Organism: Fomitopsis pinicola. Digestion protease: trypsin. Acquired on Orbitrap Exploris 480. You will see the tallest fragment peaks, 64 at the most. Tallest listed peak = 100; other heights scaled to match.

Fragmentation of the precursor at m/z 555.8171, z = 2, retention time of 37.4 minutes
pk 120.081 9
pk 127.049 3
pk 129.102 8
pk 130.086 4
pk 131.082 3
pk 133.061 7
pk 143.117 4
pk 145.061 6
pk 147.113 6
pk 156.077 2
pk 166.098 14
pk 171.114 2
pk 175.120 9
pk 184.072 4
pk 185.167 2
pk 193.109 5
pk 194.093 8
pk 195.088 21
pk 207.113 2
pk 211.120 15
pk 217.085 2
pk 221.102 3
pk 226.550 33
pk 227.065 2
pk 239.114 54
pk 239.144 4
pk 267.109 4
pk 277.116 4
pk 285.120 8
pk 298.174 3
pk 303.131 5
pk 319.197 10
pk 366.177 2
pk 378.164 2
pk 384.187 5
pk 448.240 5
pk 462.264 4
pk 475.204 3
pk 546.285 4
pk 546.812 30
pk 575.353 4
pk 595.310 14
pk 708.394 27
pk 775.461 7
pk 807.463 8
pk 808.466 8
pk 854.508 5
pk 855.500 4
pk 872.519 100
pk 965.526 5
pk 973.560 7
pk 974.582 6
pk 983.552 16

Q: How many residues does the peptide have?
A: 10 amino acid residues.

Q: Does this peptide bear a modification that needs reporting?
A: None to report.

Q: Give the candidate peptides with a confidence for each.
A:
* HTPSILSLSR - very strong, 99%

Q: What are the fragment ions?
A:
* 872.519 = y8
* 239.114 = b2
* 546.812 = prec-H2O++
* 211.120 = a2
* 175.120 = y1
* 973.560 = y9
* 775.461 = y7
* 854.508 = y8-H2O
* 462.264 = y4
* 855.500 = y8-NH3
* 575.353 = y5
* 221.102 = b2-H2O
* 298.174 = int. PSI
Probable co-eluting peptide: GSGTVIFETAK/2 at m/z 555.30, with b2 145.061, y1 147.113, b4 303.131, y3 319.197, y4 448.240, y5 595.310, y6 708.394, y7 807.463, y9 965.526